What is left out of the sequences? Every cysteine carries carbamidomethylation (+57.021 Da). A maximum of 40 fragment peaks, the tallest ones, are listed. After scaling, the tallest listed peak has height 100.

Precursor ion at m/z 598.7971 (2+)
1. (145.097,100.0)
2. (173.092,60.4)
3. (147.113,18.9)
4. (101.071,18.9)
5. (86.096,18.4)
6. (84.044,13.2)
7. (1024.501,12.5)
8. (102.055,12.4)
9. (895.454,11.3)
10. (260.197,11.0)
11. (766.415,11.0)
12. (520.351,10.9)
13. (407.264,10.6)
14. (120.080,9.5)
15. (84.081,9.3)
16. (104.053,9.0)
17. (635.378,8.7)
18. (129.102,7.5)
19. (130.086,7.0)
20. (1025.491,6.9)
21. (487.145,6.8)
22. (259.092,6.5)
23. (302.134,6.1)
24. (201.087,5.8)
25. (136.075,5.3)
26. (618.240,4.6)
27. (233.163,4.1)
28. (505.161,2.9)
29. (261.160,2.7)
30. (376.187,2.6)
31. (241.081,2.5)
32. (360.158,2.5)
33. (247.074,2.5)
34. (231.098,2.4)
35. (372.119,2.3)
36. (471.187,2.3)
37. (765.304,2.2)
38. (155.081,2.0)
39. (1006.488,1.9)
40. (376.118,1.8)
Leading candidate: TAEEMDLFIK [99%]
Modified residues: none
Theoretical neutral mass: 1195.5795 Da
Mass error: +0.1 ppm
Bonds covered: 8 of 9
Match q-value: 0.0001
What each peak is:
- E-H2O immonium, 84.044
- K-NH3 immonium, 84.081
- L/I immonium, 86.096
- E immonium, 102.055
- M immonium, 104.053
- F immonium, 120.080
- y1-H2O, 129.102
- y1-NH3, 130.086
- a2, 145.097
- y1, 147.113
- b2-H2O, 155.081
- b2, 173.092
- int. AE, 201.087
- int. EE-CO, 231.098
- int. LF-CO, 233.163
- int. EE-H2O, 241.081
- int. MD, 247.074
- int. EE, 259.092
- y2, 260.197
- int. LF, 261.160
- b3, 302.134
- int. MDL, 360.158
- int. EMD, 376.118
- int. DLF, 376.187
- y3, 407.264
- int. EEMD, 505.161
- y4, 520.351
- y5, 635.378
- y6, 766.415
- y7, 895.454
- y8-H2O, 1006.488
- y8, 1024.501

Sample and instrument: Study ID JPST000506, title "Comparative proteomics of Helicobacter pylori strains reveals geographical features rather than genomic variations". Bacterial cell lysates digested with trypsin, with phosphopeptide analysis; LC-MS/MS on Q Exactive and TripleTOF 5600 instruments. Protease for the digest: trypsin.